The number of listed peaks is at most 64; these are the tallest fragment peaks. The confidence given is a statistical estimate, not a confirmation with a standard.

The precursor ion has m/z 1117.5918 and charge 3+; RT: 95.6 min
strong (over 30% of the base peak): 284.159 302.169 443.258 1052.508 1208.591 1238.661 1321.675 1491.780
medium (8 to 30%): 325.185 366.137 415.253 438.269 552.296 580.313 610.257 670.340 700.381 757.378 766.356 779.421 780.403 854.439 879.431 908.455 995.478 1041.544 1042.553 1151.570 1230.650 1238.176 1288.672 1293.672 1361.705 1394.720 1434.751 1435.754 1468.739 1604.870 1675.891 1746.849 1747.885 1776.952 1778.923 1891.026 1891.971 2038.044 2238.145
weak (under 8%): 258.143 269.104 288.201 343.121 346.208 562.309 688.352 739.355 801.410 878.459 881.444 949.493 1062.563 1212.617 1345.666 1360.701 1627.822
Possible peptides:
* STLITDGSTPINLFNTALGLLGVGSEAQHPAQK (confidence 99%)
Formula: C147H240N40O49
Matched intensity: 70%
Measured neutral mass: 3349.754 Da
Stretches of unproven order: S1-L3, T5-D6, P10-L13, A27-Q28, A31-K33
Annotated peaks:
ion	m/z
y2-NH3	258.14
b3-H2O	284.16
b3	302.17
internal PIN	325.19
y3	346.21
b4	415.25
internal PINL	438.27
y4	443.26
y5	580.31
b7-H2O	670.34
b7	688.35
b8-H2O	757.38
y7	779.42
y8	908.46
y9	995.48
y10	1052.51
y11	1151.57
y12	1208.59
y24^2	1238.18
y25^2	1288.67
y13	1321.68
y27^2	1360.70
y14	1434.75
y14 isotope	1435.75
y29^2	1468.74
y15	1491.78
y16	1604.87
y17	1675.89
b17	1746.85
y18	1776.95
y19	1891.03
y20	2038.04

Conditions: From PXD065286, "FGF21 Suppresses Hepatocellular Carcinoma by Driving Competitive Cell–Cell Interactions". Sample organism: Canis lupus familiaris. Sample details: strain: MDCK; material: cells; genotype: FLAG-tagged ASK1 stable expression with tetracycline-inducible Scrib shRNA; extract: biotin switch, anti-FLAG immunoprecipitation of ASK1, trypsin digest. The proteins were cleaved with trypsin. Spectrometer: Q Exactive.